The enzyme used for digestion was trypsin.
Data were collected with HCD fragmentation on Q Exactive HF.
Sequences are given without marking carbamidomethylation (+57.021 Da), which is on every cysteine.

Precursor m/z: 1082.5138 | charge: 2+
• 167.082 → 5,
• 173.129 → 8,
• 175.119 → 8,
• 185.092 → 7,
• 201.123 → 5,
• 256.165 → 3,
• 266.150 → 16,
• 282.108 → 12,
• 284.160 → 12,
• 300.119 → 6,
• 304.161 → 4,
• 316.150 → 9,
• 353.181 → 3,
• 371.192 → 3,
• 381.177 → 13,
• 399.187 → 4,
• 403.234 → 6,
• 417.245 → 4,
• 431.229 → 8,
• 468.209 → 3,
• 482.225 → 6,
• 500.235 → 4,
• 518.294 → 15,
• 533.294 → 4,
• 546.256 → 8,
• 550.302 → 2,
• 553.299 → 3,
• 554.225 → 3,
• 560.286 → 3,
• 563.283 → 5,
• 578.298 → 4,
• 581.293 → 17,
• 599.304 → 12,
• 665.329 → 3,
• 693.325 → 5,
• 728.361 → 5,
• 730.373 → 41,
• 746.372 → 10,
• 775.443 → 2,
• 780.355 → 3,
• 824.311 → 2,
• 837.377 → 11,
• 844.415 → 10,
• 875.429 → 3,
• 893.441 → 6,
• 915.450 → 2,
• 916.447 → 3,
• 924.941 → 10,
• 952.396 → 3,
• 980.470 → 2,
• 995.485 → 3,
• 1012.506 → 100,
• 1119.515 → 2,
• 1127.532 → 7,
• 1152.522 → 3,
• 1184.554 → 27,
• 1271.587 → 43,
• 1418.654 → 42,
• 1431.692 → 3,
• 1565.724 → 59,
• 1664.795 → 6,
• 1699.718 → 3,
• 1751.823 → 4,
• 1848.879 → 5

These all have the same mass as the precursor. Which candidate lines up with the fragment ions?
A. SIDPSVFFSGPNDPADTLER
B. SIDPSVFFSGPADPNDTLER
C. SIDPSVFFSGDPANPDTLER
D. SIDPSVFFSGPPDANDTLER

The peptide is SIDPSVFFSGDPANPDTLER (C). Matched b and y ions stand at 21 for A, 21 for B, 25 for C and 20 for D.

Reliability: 0.99
Fragment annotation: 167.082 is internal-PS-H2O | 173.129 is a2 | 175.119 is y1 | 185.092 is internal-PS | 201.123 is b2 | 266.150 is internal-PSV-H2O | 282.108 is internal-DPS-H2O | 284.160 is internal-PSV | 300.119 is internal-DPS | 304.161 is y2 | 316.150 is b3 | 399.187 is internal-DPSV | 417.245 is y3 | 431.229 is internal-PSVF | 482.225 is b5-H2O | 500.235 is b5 | 518.294 is y4 | 578.298 is internal-PSVFF | 581.293 is b6-H2O | 599.304 is b6 | 665.329 is internal-PSVFFS | 728.361 is b7-H2O | 730.373 is y6 | 746.372 is b7 | 844.415 is y7 | 875.429 is b8-H2O | 893.441 is b8 | 915.450 is y8 | 916.447 is y8 iso1 | 924.941 is y17++ | 980.470 is b9 | 995.485 is y9-NH3 | 1012.506 is y9 | 1127.532 is y10 | 1152.522 is b11 | 1184.554 is y11 | 1271.587 is y12 | 1418.654 is y13 | 1565.724 is y14 | 1664.795 is y15 | 1751.823 is y16 | 1848.879 is y17